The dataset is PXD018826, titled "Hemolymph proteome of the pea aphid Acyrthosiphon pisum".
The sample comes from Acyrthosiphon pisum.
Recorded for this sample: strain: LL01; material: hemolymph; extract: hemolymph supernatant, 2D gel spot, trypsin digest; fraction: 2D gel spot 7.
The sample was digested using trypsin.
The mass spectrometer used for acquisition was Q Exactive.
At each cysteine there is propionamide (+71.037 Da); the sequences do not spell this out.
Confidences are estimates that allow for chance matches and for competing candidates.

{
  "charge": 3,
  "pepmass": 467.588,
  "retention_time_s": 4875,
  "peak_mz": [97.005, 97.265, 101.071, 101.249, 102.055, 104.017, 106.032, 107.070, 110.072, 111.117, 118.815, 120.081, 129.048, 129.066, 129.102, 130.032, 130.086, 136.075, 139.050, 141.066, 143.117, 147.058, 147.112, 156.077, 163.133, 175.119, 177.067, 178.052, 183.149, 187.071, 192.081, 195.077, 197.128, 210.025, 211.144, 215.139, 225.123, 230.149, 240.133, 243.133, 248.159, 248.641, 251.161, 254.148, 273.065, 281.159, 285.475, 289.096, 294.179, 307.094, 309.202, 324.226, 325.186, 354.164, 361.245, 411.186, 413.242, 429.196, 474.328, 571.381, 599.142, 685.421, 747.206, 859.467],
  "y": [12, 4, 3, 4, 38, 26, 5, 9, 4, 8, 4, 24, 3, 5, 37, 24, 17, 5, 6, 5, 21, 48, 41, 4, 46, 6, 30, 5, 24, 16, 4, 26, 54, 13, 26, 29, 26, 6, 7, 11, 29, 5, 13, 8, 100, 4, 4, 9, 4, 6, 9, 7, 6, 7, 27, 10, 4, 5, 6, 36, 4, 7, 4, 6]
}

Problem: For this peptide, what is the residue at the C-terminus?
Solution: Lysine, i.e. K.

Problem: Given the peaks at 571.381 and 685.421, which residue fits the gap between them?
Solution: Here the gap is 114.040, a match for asparagine (N) with its residue mass of 114.043.

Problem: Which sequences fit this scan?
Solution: ELEGICNPIITK [0.99]

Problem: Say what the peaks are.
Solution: 102.055: a1, 129.102: y1-H2O, 130.086: y1-NH3, 147.112: y1, 215.139: a2, 225.123: b2-H2O, 230.149: y2-H2O, 243.133: b2, 248.159: y2, 324.226: internal PII, 325.186: internal NPI, 354.164: b3-H2O, 361.245: y3, 411.186: b4-H2O, 429.196: b4, 474.328: y4, 571.381: y5, 685.421: y6, 859.467: y7

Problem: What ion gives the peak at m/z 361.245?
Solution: Peak at m/z 361.245, assigned y3: the last 3 residues (ITK), charge 1+.

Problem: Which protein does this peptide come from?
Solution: Heat shock 70 kDa protein cognate 4 (A0A8R2A6W2), residues 599 to 610; number of other genes with the same peptide: 1.

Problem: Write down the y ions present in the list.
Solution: y1, y2, y3, y4, y5, y6 and y7.

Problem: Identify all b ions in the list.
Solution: b2 and b4.